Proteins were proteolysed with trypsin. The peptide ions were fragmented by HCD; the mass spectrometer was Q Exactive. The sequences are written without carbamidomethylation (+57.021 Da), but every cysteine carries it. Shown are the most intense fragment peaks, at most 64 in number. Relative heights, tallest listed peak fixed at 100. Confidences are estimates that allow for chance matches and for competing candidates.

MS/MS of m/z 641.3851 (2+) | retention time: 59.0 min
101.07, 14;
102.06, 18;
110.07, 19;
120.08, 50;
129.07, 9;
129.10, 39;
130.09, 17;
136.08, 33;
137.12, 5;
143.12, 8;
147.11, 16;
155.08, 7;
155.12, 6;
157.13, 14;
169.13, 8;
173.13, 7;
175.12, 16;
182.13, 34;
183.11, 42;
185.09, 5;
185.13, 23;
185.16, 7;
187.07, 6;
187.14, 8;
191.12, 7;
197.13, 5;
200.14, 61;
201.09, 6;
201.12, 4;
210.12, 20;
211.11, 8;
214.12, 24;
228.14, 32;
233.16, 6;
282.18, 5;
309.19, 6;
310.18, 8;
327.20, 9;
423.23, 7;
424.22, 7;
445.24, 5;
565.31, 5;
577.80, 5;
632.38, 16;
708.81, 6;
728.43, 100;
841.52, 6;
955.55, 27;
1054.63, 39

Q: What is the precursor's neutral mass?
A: The m/z less the proton mass (1.00728), all multiplied by 2, is 1280.756 Da.

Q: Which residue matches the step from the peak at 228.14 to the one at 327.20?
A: With a residue mass of 99.07, valine (V) matches the gap of 99.06.

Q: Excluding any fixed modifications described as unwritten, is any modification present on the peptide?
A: Yes. Modification entry: a heavy SILAC label on R11.

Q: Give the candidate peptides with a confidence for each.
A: QVVNIPSFIVR[+10.0083] - 99%

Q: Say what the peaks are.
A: a1+ = 101.07; immonium F = 120.08; int. PS = 185.09; y1+ = 185.13; a2+ = 200.14; b2-H2O+ = 210.12; b2-NH3+ = 211.11; int. VN = 214.12; b2+ = 228.14; b3-H2O+ = 309.19; b3-NH3+ = 310.18; b3+ = 327.20; b4-H2O+ = 423.23; b4-NH3+ = 424.22; precursor-H2O++ = 632.38; y6+ = 728.43; y7+ = 841.52; y8+ = 955.55; y9+ = 1054.63

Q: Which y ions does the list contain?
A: y1, y6, y7, y8 and y9.

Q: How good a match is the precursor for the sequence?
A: Theoretical m/z 641.3813; mass error +5.9 ppm.